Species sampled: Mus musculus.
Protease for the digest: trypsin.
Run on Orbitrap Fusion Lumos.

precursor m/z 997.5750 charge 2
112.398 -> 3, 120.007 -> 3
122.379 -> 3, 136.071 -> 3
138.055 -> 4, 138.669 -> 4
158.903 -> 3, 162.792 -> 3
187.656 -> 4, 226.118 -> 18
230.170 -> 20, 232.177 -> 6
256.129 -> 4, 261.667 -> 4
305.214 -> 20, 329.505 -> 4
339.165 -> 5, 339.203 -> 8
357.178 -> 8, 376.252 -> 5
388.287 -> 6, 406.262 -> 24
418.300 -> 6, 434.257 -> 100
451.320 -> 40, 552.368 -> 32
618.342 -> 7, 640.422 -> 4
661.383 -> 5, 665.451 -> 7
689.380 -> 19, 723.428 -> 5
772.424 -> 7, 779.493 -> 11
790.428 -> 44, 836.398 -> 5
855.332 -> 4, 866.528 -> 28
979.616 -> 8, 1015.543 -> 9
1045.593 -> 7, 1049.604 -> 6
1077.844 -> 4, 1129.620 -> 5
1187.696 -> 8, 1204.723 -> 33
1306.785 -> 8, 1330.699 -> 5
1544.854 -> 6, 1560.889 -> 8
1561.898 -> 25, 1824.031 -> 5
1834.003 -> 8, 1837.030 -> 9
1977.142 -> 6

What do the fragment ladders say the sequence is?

Given a precursor m/z of 997.5750 and a charge of 2+, the neutral mass equals 1993.135 Da.

y ladder (C-terminus first), start = water + proton (19.018):
y1 451.320: +432.302 = K(+304.21)
y2 552.368: +101.048 = T
y3 665.451: +113.083 = L/I
y4 779.493: +114.042 = N
y5 866.528: +87.035 = S
y6 979.616: +113.088 = L/I
y8 1204.723: +225.107 = a gap that could be P + Q
y ion 1560.889: +356.166 = residues not identified by this step
MH+ minus the last y ion: 433.25 = E with the terminal +304.21

Reading from the N-terminal end, the b series starts at a proton (1.007):
b1 434.257: +433.250 = E with the terminal +304.21
b3 618.342: +184.085 = a gap that could be P + S
b4 689.380: +71.038 = A
b5 790.428: +101.048 = T
b7 1015.543: +225.115 = a gap that could be P + Q

So far the sequence reads (tmtpro)-E<184.085>AT<225.115>LSNLTK(tmtpro), with masses in place of the unread parts. Any L could be I.

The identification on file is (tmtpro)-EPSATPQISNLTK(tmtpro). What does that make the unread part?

184.085 Da is PS, whose residues add up to 184.085.
225.115 Da is PQ, whose residues add up to 225.111.
Whole peptide: calculated 1993.134 Da, measured 1993.135.

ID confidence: 0.99
Ion assignments:
- b1, 434.257
- b5, 790.428
- y1, 451.320
- y8, 1204.723
- y2, 552.368
- y5, 866.528
- a1, 406.262
- cleaved tag, 305.214
- b4, 689.380
- internal-PQ, 226.118
- y4, 779.493
- b7, 1015.543
- internal-PQI, 339.203
- y12, 1560.889
- y6, 979.616
- y8-NH3, 1187.696
- internal-PSAT, 357.178
- y3, 665.451
- b3, 618.342
- b5-H2O, 772.424
- a4, 661.383
- internal-PSA, 256.129